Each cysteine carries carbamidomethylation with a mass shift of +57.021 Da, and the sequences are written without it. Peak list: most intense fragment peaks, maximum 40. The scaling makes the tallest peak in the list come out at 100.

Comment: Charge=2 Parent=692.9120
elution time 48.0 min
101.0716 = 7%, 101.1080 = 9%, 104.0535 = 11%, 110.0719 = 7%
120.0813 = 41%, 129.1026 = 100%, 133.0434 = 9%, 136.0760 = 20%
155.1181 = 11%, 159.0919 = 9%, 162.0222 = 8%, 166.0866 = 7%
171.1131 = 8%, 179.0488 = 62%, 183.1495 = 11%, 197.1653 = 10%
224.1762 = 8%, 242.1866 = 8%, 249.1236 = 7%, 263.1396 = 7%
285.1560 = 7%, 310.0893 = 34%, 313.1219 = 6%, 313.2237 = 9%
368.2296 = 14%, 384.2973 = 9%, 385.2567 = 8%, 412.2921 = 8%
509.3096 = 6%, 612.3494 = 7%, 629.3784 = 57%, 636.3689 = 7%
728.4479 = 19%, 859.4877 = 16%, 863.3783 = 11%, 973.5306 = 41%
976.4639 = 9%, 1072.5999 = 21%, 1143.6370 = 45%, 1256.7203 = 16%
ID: KLAVNMVPFPRL
Match probability: 99%
PTMs: none; Chemical formula: C65H109N17O14S; Theoretical neutral mass: 1383.8061 Da; Explained intensity: 52%; Measured neutral mass: 1383.809 Da
Marked peaks:
385.2567  y3
629.3784  y5
728.4479  y6
859.4877  y7
973.5306  y8
1072.5999  y9
1143.6370  y10
1256.7203  y11
242.1866  b2
313.2237  b3
412.2921  b4
368.2296  y3-NH3
612.3494  y5-NH3
224.1762  b2-H2O
509.3096  b5-NH3
101.1080  a1
384.2973  a4
171.1131  int(AV)
285.1560  int(AVN)
104.0535  imm. M
120.0813  imm. F

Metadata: The sample analysed here came from Macrostomum lignano. Sample details: strain: DV1; material: tail tissue; extract: deglycosylated. The protease here was Lys-N. Tandem mass spectra were obtained on Q Exactive by means of HCD fragmentation.